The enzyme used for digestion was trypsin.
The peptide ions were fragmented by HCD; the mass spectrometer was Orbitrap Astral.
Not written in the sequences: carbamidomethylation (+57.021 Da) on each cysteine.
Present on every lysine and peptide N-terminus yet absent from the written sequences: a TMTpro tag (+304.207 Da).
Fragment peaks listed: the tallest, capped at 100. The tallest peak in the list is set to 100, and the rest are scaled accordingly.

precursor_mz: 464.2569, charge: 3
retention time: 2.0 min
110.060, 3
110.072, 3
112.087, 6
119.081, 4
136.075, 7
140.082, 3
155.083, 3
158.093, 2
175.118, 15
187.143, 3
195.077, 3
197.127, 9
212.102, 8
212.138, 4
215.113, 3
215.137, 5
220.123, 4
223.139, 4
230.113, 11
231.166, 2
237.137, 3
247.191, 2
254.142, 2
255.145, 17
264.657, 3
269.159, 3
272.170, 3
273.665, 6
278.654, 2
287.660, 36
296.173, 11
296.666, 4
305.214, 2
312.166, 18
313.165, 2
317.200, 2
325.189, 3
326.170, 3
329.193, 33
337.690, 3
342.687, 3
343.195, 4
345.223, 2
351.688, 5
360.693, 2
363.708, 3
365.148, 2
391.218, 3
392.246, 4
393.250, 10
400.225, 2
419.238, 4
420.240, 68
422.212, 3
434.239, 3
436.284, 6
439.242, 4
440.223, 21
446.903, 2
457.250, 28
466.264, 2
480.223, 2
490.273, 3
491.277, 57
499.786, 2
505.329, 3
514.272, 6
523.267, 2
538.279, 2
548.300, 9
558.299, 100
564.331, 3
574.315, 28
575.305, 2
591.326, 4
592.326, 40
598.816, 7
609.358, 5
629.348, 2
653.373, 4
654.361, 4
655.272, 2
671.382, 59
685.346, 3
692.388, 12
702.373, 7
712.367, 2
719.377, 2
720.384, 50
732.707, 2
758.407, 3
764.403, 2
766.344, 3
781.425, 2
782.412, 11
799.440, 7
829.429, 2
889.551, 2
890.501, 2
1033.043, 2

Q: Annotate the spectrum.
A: y1 = 175.118; y2 = 272.170; y3 = 329.193; y4 = 457.250; y5 = 558.299; y6 = 671.382; y7 = 799.440; y7++ = 400.225; b1 = 420.240; b2 = 491.277; b3 = 592.326; b4 = 720.384; y1-NH3 = 158.093; y2-NH3 = 255.145; y3-NH3 = 312.166; y4-H2O = 439.242; y4-NH3 = 440.223; y6-H2O = 653.373; y6-NH3 = 654.361; y7-H2O = 781.425; y7-NH3 = 782.412; y7-H2O++ = 391.218; b3-H2O = 574.315; b4-H2O = 702.373; a1 = 392.246; a3 = 564.331; a4 = 692.388; internal GP = 155.083; internal IT-CO = 187.143; internal IT-H2O = 197.127; internal TQ-H2O = 212.102; internal IT = 215.137; internal TQ = 230.113; internal TQI = 343.195; immonium R-NH3 = 112.087; whole tag = 305.214

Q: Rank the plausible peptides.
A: DATQITQGPR
Est. probability: 99%